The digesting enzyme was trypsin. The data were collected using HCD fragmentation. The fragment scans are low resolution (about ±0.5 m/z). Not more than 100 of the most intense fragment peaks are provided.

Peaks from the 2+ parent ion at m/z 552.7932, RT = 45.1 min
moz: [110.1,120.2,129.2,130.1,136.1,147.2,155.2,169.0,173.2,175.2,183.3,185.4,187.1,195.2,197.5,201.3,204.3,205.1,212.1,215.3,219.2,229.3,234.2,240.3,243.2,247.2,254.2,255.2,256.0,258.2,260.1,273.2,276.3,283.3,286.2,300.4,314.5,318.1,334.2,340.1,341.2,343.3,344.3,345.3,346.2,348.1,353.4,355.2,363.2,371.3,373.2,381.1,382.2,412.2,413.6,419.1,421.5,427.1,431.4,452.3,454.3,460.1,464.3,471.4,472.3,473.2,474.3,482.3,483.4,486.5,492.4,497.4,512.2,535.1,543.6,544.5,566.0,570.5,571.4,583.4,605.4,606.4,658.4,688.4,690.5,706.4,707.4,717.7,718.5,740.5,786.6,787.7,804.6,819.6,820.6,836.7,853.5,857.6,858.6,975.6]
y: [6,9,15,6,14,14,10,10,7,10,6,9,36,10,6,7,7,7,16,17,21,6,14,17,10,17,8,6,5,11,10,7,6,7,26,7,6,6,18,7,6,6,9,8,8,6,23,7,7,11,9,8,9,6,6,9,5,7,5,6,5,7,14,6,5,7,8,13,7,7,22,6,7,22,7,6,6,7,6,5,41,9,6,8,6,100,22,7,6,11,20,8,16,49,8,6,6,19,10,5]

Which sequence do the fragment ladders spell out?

A neutral mass of 1103.572 Da follows from the precursor at m/z 552.7932 with charge 2+.

y series from the C-terminal end, starting value H2O + H+ (19.018):
y1 147.2: +128.2 = K/Q
y2 234.2: +87.0 = S
y3 363.2: +129.0 = E
y4 492.4: +129.2 = E
y5 605.4: +113.0 = L/I
y6 706.4: +101.0 = T
y7 819.6: +113.2 = L/I
y? 975.6: +156.0 = a gap that may be R, or G + V (this step gives no order)
Whole peptide (MH+) minus the last y ion: 129.0 = E

Reading from the N-terminal end, the b series starts at a proton (1.007):
b? 187.1: +186.1 = a gap that may be W, or A + D, or E + G, or S + V (this step gives no order)
b? 286.2: +99.1 = V

Across the two ladders, b 187.1 to the complement of y 975.6: 57.1 = G

The spectrum is assigned to EGVITIEESK, calculated mass 1103.571 Da. The ladders do not distinguish L from I or K from Q.

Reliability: very high
What each peak is:
y1-H2O 129.2
y1 147.2
b2-H2O 169.0
b2 187.1
y2 234.2
a3 258.2
b3 286.2
y3 363.2
a4 371.3
y4-H2O 474.3
b5-H2O 482.3
y4 492.4
y5 605.4
y5 13C 606.4
y6-H2O 688.4
y6 706.4
y6 13C 707.4
y7 819.6
y7 13C 820.6
b8-H2O 853.5
y9 975.6